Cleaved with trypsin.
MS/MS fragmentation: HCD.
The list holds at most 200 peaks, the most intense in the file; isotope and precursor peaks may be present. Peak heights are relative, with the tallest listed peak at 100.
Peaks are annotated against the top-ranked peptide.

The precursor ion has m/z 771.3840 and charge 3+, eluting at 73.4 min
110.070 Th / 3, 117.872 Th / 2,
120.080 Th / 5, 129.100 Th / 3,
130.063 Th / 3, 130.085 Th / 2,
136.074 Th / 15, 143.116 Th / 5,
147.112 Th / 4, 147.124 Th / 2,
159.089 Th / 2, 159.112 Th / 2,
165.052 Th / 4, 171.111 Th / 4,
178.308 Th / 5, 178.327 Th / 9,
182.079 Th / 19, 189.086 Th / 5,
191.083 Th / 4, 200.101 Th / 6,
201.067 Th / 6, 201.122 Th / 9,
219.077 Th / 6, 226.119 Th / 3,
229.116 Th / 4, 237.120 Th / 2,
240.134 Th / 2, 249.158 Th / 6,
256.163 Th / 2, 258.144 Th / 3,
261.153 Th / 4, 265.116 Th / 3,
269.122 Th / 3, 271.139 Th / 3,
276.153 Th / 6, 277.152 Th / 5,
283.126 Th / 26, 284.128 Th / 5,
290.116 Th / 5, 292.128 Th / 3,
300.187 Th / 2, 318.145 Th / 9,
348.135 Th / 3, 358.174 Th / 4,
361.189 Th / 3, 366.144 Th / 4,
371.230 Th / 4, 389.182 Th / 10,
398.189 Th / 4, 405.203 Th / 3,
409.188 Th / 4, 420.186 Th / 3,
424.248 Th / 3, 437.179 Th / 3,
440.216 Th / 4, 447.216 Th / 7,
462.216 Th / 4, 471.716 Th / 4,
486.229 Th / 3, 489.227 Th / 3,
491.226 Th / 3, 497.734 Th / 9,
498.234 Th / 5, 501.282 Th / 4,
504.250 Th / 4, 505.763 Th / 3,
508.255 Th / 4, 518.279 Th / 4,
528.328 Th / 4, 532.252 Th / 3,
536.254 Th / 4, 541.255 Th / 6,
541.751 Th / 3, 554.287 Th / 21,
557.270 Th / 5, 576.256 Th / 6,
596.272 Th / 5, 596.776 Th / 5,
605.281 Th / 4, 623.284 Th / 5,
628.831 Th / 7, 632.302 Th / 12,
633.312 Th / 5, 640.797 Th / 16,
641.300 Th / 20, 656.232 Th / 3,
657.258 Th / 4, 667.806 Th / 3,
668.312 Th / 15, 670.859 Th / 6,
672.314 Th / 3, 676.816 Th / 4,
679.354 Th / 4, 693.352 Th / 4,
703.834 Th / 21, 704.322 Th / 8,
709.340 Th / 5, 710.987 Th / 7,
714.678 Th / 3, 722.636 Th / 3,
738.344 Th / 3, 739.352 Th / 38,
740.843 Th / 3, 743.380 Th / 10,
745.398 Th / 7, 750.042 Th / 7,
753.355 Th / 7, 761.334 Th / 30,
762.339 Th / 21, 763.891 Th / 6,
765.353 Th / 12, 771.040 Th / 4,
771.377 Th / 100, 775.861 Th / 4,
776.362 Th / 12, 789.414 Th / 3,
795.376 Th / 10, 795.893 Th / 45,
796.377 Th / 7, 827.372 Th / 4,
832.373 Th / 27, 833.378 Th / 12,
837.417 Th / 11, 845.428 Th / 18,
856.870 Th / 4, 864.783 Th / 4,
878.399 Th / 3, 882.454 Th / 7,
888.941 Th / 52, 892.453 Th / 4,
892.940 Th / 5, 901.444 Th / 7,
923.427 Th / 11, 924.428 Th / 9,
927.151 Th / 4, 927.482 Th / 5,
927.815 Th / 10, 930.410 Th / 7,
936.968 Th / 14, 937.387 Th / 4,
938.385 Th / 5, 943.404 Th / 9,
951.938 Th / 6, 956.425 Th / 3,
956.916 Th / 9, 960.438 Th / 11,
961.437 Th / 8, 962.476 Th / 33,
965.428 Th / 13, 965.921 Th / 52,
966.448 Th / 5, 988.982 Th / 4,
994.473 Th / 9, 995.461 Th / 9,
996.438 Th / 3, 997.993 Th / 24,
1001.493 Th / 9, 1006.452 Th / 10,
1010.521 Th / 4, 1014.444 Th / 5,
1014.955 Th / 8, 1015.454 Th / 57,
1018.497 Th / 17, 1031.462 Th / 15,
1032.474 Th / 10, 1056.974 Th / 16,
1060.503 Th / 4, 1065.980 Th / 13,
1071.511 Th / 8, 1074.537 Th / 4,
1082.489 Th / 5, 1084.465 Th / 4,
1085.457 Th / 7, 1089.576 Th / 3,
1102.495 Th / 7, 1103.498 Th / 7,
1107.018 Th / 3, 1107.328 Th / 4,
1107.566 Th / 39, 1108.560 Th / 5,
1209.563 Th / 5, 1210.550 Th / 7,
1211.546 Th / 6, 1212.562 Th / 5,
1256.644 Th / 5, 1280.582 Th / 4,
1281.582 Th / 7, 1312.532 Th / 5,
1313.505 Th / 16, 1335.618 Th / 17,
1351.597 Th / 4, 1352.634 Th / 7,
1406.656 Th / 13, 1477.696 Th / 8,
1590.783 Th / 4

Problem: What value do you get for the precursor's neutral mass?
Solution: It is 2311.130 Da, since (m/z − 1.00728) × 3 gives that value.

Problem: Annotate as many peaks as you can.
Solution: immonium H = 110.07, immonium F = 120.08, y(1)-18 = 129.10, y(1)-17 = 130.09, a(2) = 143.12, y(1) = 147.11, b(2) = 171.11, LAA internal = 256.16, y(2)-18 = 258.14, y(2) = 276.15, AM[+15.9949]A internal = 290.12, SVL internal = 300.19, b(3) = 318.15, a(4) = 361.19, M[+15.9949]AF internal = 366.14, b(4) = 389.18, AM[+15.9949]AF internal = 437.18, y(10)^2 = 505.76, a(5) = 508.26, y(4) = 518.28, b(5) = 536.25, y(11)^2 = 554.29, b(6) = 623.28, y(12)^2 = 668.31, y(13)^2 = 703.83, y(20)^3 = 714.68, y(14)^2 = 739.35, y(7) = 745.40, parent-64^3 = 750.04, parent^3 = 771.38, y(15)^2 = 795.89, y(16)^2 = 845.43, y(8) = 882.45, y(17)^2 = 888.94, y(18)^2 = 962.48, y(19)-18^2 = 988.98, y(19)^2 = 997.99, y(10) = 1010.52, y(20)^2 = 1071.51, y(11) = 1107.57, y(11) iso1 = 1108.56, y(12) = 1335.62, y(13) = 1406.66, y(14) = 1477.70, y(15) = 1590.78

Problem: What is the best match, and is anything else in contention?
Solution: VAM[+15.9949]AFSVLAAC[+125.0477]PGAHGAVLEEK
Reliability: 99%